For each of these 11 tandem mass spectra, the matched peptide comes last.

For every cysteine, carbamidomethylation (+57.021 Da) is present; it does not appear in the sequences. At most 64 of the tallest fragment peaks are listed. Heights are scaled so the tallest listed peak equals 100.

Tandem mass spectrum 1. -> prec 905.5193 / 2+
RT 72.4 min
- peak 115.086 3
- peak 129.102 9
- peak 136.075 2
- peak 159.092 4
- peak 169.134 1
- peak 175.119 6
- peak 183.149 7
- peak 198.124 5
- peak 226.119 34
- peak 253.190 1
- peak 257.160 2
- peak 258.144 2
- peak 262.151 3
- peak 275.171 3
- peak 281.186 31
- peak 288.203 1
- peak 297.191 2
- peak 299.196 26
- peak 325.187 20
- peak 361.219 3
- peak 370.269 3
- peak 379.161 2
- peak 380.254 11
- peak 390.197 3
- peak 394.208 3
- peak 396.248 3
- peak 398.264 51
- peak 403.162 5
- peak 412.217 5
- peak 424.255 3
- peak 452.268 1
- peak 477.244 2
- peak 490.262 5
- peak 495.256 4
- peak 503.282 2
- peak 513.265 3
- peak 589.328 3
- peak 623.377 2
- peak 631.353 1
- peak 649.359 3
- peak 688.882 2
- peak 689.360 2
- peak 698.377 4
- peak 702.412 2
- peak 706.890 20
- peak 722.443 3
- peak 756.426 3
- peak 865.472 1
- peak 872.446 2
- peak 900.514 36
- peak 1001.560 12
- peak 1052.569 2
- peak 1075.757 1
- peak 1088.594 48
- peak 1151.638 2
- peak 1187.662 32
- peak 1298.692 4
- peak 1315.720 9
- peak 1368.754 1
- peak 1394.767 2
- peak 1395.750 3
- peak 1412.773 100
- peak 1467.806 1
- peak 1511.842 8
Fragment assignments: 175.119 = y1, 198.124 = internal PQ-CO, 226.119 = internal PQ, 262.151 = y2, 325.187 = internal VPQ, 361.219 = y3, 412.217 = internal PQVS, 424.255 = internal VPQV, 490.262 = y4, 513.265 = internal PQVST, 589.328 = y5, 649.359 = y12-H2O^2+, 698.377 = y13-NH3^2+, 702.412 = y6, 706.890 = y13^2+, 756.426 = y14^2+, 900.514 = y8, 1001.560 = y9, 1088.594 = y10, 1187.662 = y11, 1298.692 = y12-NH3, 1315.720 = y12, 1394.767 = y13-H2O, 1395.750 = y13-NH3, 1412.773 = y13, 1511.842 = y14
Possible identities:
* (+42.01)-KKVPQVSTPTLVEVSR	probable, 85%
Modifications: acetylation on the N-terminus
Chemical formula: C80H140N22O25
Mass error: -6.6 ppm
Explained intensity: 65%
Precursor neutral mass: 1809.024 Da
Residues the ladder does not order: K1-K2, P9-T10

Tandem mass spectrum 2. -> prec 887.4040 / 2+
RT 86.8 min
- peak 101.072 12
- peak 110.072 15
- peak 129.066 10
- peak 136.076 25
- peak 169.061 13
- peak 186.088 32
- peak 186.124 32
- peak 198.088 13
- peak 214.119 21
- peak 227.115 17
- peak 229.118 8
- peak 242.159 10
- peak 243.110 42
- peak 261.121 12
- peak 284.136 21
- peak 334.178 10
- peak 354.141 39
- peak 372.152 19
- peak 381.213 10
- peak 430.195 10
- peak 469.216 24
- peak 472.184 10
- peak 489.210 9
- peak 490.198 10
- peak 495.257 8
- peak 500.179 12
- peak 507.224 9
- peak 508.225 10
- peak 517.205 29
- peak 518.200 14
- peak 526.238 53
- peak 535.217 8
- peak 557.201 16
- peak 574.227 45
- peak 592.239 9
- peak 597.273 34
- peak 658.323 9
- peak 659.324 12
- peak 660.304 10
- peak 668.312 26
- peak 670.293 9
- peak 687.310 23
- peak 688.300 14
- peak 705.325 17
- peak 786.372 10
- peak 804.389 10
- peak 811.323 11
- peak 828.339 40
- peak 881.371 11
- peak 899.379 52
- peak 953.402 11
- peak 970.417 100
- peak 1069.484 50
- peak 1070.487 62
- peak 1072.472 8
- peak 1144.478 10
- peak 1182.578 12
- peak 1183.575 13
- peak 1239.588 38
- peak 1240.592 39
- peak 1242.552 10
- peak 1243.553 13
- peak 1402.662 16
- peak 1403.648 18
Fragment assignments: 101.072 = immonium Q, 110.072 = immonium H, 129.066 = internal AG, 136.076 = immonium Y, 169.061 = b2-H2O, 186.088 = internal GQ, 227.115 = y2, 243.110 = internal GGQ, 284.136 = y3, 334.178 = internal YGL, 354.141 = b4-H2O, 372.152 = b4, 469.216 = y5, 507.224 = a5, 517.205 = b5-H2O, 526.238 = y6, 535.217 = b5, 574.227 = b6-H2O, 592.239 = b6, 597.273 = y7, 668.312 = y8, 687.310 = b7-H2O, 688.300 = b7-NH3, 705.325 = b7, 786.372 = b8-H2O, 804.389 = b8, 811.323 = y9-NH3, 828.339 = y9, 899.379 = y10, 970.417 = y11, 1069.484 = y12, 1070.487 = y12 M+1, 1182.578 = y13, 1183.575 = y13 M+1, 1239.588 = y14, 1240.592 = y14 M+1, 1402.662 = y15
Possible identities:
* EGGQYGLVAACAAGGQGHA	secure, 99%
Modifications: only the fixed ones
Chemical formula: C73H112N24O26S
Mass error: +1.9 ppm
Explained intensity: 75%
Precursor neutral mass: 1772.793 Da
Residues the ladder does not order: E1-Q4, G15-Q16, H18-A19

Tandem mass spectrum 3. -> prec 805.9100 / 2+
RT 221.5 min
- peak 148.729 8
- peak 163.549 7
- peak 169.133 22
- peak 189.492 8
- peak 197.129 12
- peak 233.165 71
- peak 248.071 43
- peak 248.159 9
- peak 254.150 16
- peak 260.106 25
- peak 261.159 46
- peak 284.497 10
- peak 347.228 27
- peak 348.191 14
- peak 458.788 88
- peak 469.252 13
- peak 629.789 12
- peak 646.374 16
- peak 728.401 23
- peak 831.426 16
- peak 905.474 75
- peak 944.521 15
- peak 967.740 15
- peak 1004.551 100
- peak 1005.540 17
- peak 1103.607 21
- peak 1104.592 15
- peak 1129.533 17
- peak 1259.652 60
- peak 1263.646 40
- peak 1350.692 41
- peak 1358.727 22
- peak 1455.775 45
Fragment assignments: 233.165 = a2, 248.071 = internal SC, 248.159 = y2, 260.106 = internal CV, 261.159 = b2, 347.228 = y3, 348.191 = b3, 646.374 = y6, 905.474 = y8, 1004.551 = y9, 1103.607 = y10, 1263.646 = y11, 1350.692 = y12
Possible identities:
* FLSCVVCVEGIVTK	probable, 90%
Modifications: only the fixed ones
Chemical formula: C71H119N17O21S2
Mass error: -9.5 ppm
Explained intensity: 55%
Precursor neutral mass: 1609.805 Da
Residues the ladder does not order: F1-L2, C7-V8, E9-I11, T13-K14

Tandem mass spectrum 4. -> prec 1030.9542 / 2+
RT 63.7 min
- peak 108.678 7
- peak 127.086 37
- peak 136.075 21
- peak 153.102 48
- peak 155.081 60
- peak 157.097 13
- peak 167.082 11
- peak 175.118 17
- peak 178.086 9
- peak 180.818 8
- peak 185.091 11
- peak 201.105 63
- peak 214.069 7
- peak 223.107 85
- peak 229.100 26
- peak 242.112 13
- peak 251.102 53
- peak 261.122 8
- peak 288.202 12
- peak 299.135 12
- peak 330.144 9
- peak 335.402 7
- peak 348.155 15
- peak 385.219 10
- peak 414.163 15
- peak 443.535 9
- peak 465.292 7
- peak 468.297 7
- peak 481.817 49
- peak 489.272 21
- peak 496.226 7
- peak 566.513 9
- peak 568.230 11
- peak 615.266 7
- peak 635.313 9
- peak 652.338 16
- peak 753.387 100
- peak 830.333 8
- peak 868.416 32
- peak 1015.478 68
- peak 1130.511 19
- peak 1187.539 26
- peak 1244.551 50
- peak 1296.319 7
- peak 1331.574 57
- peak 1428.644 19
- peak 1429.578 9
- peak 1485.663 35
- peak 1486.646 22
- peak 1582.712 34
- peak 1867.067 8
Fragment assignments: 127.086 = internal PG-CO, 136.075 = immonium Y, 155.081 = internal PG, 157.097 = internal PS-CO, 167.082 = internal PS-H2O, 175.118 = y1, 185.091 = internal PS, 201.105 = internal PM-CO, 223.107 = a2, 229.100 = internal PM, 242.112 = internal GPS, 251.102 = b2, 261.122 = internal YP, 288.202 = y2, 299.135 = internal GPSG, 330.144 = b3-H2O, 348.155 = b3, 385.219 = y3-NH3, 414.163 = internal PSGGD, 489.272 = y4, 615.266 = b6-H2O, 635.313 = y5-NH3, 652.338 = y5, 753.387 = y6, 868.416 = y7, 1015.478 = y8, 1130.511 = y9, 1187.539 = y10, 1244.551 = y11, 1331.574 = y12, 1428.644 = y13, 1485.663 = y14, 1582.712 = y15
Possible identities:
* SYPMPGPSGGDFDTYSNIR	secure, 99%
Modifications: none
Chemical formula: C90H129N23O31S
Mass error: -0.3 ppm
Explained intensity: 81%
Precursor neutral mass: 2059.894 Da
Residues the ladder does not order: S1-Y2, S16-N17

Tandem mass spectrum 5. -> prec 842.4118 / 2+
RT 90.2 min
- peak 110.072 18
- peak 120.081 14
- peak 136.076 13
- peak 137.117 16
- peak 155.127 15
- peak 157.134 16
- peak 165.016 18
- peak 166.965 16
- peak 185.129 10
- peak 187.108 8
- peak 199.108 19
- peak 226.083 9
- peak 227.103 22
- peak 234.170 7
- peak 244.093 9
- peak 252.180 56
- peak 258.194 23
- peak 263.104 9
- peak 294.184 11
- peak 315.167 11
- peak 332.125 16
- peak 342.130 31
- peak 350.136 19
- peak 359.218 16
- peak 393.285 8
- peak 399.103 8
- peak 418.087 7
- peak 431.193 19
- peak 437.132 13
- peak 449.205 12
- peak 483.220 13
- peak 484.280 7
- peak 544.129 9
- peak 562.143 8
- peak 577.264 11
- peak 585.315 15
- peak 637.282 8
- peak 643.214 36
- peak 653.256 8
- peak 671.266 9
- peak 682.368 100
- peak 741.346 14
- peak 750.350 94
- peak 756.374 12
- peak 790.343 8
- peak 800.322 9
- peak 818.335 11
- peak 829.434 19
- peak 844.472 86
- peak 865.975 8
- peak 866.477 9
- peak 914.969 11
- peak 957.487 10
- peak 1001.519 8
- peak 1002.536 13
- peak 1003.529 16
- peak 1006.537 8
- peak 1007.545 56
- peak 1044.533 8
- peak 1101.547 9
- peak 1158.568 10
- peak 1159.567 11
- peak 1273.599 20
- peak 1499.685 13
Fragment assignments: 110.072 = immonium H, 120.081 = immonium F, 157.134 = a2, 185.129 = b2, 294.184 = y2, 342.130 = internal PED, 585.315 = y5, 682.368 = y6, 741.346 = y15-H2O^2+, 750.350 = y15^2+, 829.434 = y7, 957.487 = y9, 1044.533 = y10, 1101.547 = y11, 1158.568 = y12, 1159.567 = y12 M+1, 1273.599 = y13, 1499.685 = y15
Possible identities:
* ALPEDGGSGAFPPGHFK	secure, 99%
Modifications: none
Chemical formula: C77H110N20O23
Mass error: +2.2 ppm
Explained intensity: 36%
Precursor neutral mass: 1682.809 Da
Residues the ladder does not order: A1-L2, P3-E4, G9-A10, P13-H15, F16-K17

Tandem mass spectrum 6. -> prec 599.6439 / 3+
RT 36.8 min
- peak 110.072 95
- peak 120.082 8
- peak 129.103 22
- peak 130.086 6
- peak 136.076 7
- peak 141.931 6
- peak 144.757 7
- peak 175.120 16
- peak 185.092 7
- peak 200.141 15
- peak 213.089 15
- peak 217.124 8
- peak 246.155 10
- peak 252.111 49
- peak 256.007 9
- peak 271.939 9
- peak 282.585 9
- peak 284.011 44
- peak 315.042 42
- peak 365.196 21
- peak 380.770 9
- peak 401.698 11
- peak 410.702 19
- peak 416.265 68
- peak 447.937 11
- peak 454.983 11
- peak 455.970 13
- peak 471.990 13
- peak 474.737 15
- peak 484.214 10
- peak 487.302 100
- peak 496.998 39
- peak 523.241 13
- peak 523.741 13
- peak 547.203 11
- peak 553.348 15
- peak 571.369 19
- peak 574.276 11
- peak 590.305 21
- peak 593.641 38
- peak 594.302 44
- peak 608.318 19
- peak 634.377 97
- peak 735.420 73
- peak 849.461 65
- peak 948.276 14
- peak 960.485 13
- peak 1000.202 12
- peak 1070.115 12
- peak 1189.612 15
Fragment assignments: 110.072 = immonium H, 120.082 = immonium F, 175.120 = y1, 185.092 = internal DP-CO, 213.089 = internal DP, 246.155 = y2, 252.111 = b2, 365.196 = b3, 401.698 = b7-H2O^2+, 410.702 = b7^2+, 416.265 = y4, 474.737 = b8^2+, 487.302 = y5, 523.241 = b9-NH3^2+, 523.741 = b9-NH3^2+ M+1, 590.305 = b5-H2O, 593.641 = precursor-H2O^3+, 608.318 = b5, 634.377 = y6, 735.420 = y7, 849.461 = y8, 960.485 = y9-NH3, 1189.612 = y11
Possible identities:
* HNIKDPDQNTFAGLAR	secure, 99%
Modifications: none
Chemical formula: C77H121N25O25
Mass error: +7.4 ppm
Explained intensity: 65%
Precursor neutral mass: 1795.910 Da
Residues the ladder does not order: H1-N2, K4-D5, P6-D7, G13-L14

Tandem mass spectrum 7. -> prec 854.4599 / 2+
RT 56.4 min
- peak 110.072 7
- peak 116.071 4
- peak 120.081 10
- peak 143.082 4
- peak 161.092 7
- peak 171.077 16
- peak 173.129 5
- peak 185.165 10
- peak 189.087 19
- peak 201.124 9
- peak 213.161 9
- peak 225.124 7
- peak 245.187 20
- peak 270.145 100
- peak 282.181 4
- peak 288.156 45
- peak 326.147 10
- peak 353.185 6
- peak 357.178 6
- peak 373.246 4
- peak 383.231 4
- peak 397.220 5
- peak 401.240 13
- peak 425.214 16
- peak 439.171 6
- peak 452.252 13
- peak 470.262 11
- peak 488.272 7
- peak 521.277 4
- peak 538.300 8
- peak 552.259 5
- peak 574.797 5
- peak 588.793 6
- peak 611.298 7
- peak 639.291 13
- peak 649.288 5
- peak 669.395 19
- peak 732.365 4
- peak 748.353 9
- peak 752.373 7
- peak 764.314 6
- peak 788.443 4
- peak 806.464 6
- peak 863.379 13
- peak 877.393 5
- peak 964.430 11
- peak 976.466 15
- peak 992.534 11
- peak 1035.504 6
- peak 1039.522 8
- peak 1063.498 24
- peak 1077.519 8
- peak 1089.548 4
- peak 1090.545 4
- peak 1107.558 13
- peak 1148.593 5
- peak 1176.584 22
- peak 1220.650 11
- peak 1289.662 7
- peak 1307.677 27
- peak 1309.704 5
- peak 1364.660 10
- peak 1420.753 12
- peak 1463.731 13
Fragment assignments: 110.072 = immonium H, 161.092 = a2, 171.077 = b2-H2O, 173.129 = internal TV-CO, 185.165 = internal VL-CO, 189.087 = b2, 201.124 = internal TV, 213.161 = internal VL, 245.187 = y2, 270.145 = b3-H2O, 288.156 = b3, 326.147 = internal PNN, 373.246 = a4, 383.231 = b4-H2O, 401.240 = b4, 425.214 = internal PNNV, 439.171 = internal DWH, 470.262 = b5-H2O, 488.272 = b5, 538.300 = internal PNNVL, 552.259 = internal LDWH, 669.395 = y6, 732.365 = b13^2+, 992.534 = y8, 1039.522 = b9, 1089.548 = y9-H2O, 1090.545 = y9-H2O M+1, 1107.558 = y9, 1220.650 = y10, 1289.662 = y11-H2O, 1307.677 = y11, 1364.660 = b12, 1420.753 = y12, 1463.731 = b13
Possible identities:
* STVLSLDWHPNNVLL	secure, 99%
Modifications: none
Chemical formula: C78H122N20O23
Mass error: +3.6 ppm
Explained intensity: 66%
Precursor neutral mass: 1706.905 Da
Residues the ladder does not order: S1-T2, W8-H9, P10-N12

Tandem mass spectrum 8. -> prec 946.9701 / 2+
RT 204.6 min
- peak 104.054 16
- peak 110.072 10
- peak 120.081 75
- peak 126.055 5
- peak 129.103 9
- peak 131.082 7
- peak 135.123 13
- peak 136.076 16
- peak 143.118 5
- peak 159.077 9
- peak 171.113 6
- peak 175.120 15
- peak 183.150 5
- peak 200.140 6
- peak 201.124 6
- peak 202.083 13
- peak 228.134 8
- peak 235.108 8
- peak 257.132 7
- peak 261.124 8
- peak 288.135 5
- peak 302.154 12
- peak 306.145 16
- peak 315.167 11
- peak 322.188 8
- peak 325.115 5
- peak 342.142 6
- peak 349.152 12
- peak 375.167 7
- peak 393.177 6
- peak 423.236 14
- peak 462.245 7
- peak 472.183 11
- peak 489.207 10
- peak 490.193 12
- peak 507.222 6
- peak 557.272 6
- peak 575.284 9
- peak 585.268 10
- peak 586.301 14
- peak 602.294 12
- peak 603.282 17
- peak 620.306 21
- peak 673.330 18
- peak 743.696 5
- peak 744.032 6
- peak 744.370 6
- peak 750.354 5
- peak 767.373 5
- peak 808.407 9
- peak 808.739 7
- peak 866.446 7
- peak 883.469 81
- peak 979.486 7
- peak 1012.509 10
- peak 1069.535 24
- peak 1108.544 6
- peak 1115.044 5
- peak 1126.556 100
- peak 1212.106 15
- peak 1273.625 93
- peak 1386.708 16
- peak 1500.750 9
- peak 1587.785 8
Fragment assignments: 120.081 = immonium F, 131.082 = a2, 136.076 = immonium Y, 159.077 = b2, 200.140 = internal NL-CO, 201.124 = internal LS, 202.083 = internal SN, 228.134 = internal NL, 235.108 = internal FS, 288.135 = b3-H2O, 306.145 = b3, 315.167 = internal SNL, 322.188 = y2, 349.152 = internal FSN, 375.167 = b4-H2O, 393.177 = b4, 423.236 = y3, 489.207 = b5-H2O, 490.193 = b5-NH3, 507.222 = b5, 586.301 = y4, 602.294 = b6-H2O, 603.282 = b6-NH3, 620.306 = b6, 673.330 = y5, 750.354 = b7-NH3, 767.373 = b7, 866.446 = y7-NH3, 883.469 = y7, 1012.509 = y8, 1069.535 = y9, 1108.544 = y10-H2O, 1126.556 = y10, 1273.625 = y11, 1386.708 = y12, 1500.750 = y13, 1587.785 = y14
Possible identities:
* SAFSNLFGGEPLSYTRF	probable, 90%
Modifications: none
Chemical formula: C88H125N21O26
Mass error: +8.0 ppm
Explained intensity: 76%
Precursor neutral mass: 1891.926 Da
Residues the ladder does not order: S1-A2, P11-L12, R16-F17

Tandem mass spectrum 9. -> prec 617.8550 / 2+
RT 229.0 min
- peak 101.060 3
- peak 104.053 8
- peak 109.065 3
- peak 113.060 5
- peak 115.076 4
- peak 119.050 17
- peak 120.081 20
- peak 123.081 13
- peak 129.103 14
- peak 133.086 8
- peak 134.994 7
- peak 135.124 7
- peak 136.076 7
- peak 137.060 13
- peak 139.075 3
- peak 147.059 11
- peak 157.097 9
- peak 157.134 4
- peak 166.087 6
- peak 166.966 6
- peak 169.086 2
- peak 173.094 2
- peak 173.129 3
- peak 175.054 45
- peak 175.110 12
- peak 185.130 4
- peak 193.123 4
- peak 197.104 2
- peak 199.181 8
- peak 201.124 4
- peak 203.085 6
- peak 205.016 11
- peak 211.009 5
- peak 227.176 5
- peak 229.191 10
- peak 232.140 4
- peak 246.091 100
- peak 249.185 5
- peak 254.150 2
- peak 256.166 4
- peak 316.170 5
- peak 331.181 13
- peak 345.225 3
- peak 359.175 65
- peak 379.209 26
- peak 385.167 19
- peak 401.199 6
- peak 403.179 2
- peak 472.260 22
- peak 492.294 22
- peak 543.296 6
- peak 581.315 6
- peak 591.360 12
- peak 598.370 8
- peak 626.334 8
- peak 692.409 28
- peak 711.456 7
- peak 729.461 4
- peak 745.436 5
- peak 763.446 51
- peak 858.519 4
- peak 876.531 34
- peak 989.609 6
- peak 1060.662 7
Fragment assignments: 104.053 = immonium M, 120.081 = immonium F, 147.059 = a1, 157.134 = internal AL-CO, 166.087 = y1, 173.094 = internal AT, 173.129 = internal TV-CO, 175.054 = b1, 185.130 = internal AL, 199.181 = internal LL-CO, 201.124 = internal TV, 227.176 = internal LL, 246.091 = b2, 331.181 = a3, 359.175 = b3, 379.209 = y3, 472.260 = b4, 492.294 = y4, 543.296 = b5, 591.360 = y5, 626.334 = b6-H2O, 692.409 = y6, 745.436 = y7-H2O, 763.446 = y7, 858.519 = y8-H2O, 876.531 = y8, 989.609 = y9, 1060.662 = y10
Possible identities:
* (+43.01)-MALLATVLGRF	secure, 99%
Modifications: carbamylation on the N-terminus
Chemical formula: C56H95N15O14S
Mass error: +4.1 ppm
Explained intensity: 68%
Precursor neutral mass: 1233.695 Da
Residues the ladder does not order: G9-R10

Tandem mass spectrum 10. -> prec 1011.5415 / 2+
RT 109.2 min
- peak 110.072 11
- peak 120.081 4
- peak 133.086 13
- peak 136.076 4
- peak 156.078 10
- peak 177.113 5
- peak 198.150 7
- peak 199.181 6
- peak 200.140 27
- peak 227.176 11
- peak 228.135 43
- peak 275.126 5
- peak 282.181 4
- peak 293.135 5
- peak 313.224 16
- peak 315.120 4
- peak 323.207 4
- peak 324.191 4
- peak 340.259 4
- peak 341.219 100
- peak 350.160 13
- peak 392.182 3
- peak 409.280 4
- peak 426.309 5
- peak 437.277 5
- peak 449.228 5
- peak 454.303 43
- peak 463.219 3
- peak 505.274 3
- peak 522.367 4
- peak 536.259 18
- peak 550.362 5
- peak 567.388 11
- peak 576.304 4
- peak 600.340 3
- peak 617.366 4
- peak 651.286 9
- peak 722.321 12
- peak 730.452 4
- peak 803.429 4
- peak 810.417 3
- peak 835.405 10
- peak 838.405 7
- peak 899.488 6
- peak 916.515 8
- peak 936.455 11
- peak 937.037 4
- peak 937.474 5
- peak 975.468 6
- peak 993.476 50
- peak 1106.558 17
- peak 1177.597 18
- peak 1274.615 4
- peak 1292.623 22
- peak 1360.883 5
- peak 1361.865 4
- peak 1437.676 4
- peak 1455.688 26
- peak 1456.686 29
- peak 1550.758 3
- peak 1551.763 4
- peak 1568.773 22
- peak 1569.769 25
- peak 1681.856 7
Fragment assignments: 110.072 = immonium H, 136.076 = immonium Y, 156.078 = y1, 199.181 = internal LL-CO, 200.140 = a2, 227.176 = internal LL, 228.135 = b2, 275.126 = y2-H2O, 293.135 = y2, 313.224 = a3, 323.207 = b3-H2O, 324.191 = b3-NH3, 340.259 = internal LLI, 341.219 = b3, 350.160 = y3, 392.182 = internal LYD, 426.309 = a4, 437.277 = b4-NH3, 449.228 = y4, 454.303 = b4, 463.219 = internal LYDA, 536.259 = y5, 550.362 = b5-NH3, 567.388 = b5, 651.286 = y6, 722.321 = y7, 730.452 = b6, 835.405 = y8, 899.488 = b8-NH3, 916.515 = b8, 936.455 = y9, 975.468 = y10-H2O, 993.476 = y10, 1106.558 = y11, 1177.597 = y12, 1274.615 = y13-H2O, 1292.623 = y13, 1437.676 = y14-H2O, 1455.688 = y14, 1456.686 = y14 M+1, 1550.758 = y15-H2O, 1551.763 = y15-H2O M+1, 1568.773 = y15, 1569.769 = y15 M+1, 1681.856 = y16
Possible identities:
* NLLILYDAIGTLADSVGHH	secure, 99%
Modifications: none
Chemical formula: C91H144N24O28
Mass error: +5.1 ppm
Explained intensity: 88%
Precursor neutral mass: 2021.068 Da
Residues the ladder does not order: N1-L2

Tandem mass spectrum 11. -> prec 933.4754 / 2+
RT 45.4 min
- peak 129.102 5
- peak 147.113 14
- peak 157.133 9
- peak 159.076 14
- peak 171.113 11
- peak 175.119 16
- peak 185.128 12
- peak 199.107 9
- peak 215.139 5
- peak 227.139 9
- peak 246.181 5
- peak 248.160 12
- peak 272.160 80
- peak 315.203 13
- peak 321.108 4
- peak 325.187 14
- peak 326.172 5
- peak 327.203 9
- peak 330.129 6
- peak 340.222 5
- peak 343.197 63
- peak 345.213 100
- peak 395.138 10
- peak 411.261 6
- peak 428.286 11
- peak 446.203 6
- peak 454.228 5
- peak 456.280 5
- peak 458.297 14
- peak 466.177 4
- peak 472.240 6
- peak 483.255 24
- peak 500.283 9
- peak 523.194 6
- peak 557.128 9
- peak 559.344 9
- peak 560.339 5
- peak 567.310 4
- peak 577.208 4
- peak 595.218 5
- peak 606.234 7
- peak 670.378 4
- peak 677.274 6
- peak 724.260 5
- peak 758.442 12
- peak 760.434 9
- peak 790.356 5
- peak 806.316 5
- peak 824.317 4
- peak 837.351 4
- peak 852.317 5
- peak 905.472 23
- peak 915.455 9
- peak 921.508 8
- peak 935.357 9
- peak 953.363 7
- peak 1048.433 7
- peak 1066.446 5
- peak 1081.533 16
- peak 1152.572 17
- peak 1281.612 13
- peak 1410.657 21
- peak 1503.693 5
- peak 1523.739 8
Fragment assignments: 129.102 = y1-H2O, 147.113 = y1, 157.133 = internal LA-CO, 159.076 = b2, 171.113 = internal GL, 185.128 = internal LA, 199.107 = internal PT, 215.139 = internal TI, 248.160 = y2, 272.160 = b3, 315.203 = a4, 325.187 = b4-H2O, 327.203 = y3-H2O, 330.129 = internal EEA, 343.197 = b4, 345.213 = y3, 395.138 = internal ACY, 428.286 = a5, 456.280 = b5, 458.297 = y4, 466.177 = internal ACYA, 523.194 = internal CYAQ, 559.344 = y5, 567.310 = b6-H2O, 670.378 = y6-NH3, 758.442 = y7, 921.508 = y8, 1081.533 = y9, 1152.572 = y10, 1281.612 = y11, 1410.657 = y12, 1523.739 = y13
Possible identities:
* TGLAIEEACYAQTIPTK	secure, 99%
Modifications: only the fixed ones
Chemical formula: C81H132N20O28S
Mass error: +6.5 ppm
Explained intensity: 69%
Precursor neutral mass: 1864.936 Da
Residues the ladder does not order: T1-G2, A11-Q12

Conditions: Biological source: Homo sapiens. Fragmentation by HCD.